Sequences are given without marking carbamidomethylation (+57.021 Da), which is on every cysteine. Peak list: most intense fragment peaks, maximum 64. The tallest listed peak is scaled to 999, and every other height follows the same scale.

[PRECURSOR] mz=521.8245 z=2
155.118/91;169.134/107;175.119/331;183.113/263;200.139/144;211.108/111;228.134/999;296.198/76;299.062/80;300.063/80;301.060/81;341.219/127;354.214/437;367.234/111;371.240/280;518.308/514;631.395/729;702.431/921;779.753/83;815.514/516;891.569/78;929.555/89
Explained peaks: 175.12 [y1 +R]; 371.24 [y3 +PV]; 518.31 [y4 +F]; 631.40 [y5 +L]; 702.43 [y6 +A]; 815.51 [y7 +L]; 929.56 [y8 +N]; 228.13 [b2 +LN]; 341.22 [b3 +L]; 354.21 [y3-NH3]; 211.11 [b2-NH3]; 200.14 [a2]
Matches:
1. LNLALFPVR (confidence 99%)
Modifications: none | Elemental formula: C50H83N13O11 | Monoisotopic mass: 1041.6335 Da | Precursor mass error: +0.9 ppm | Cleavages seen: 7 of 8 | Protein: N-acetyltransferase NAT13 (KK1_030193, A0A151RZY9) | Precursor neutral mass: 1041.634 Da | Stretches of unproven order: P7-V8

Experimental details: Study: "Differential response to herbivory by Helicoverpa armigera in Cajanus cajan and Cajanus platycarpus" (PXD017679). The sample was sourced from Cajanus cajan. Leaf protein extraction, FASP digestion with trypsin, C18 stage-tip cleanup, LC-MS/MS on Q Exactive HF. Recorded for this sample: material: leaf. Digestion protease: trypsin. MS used: Q Exactive HF.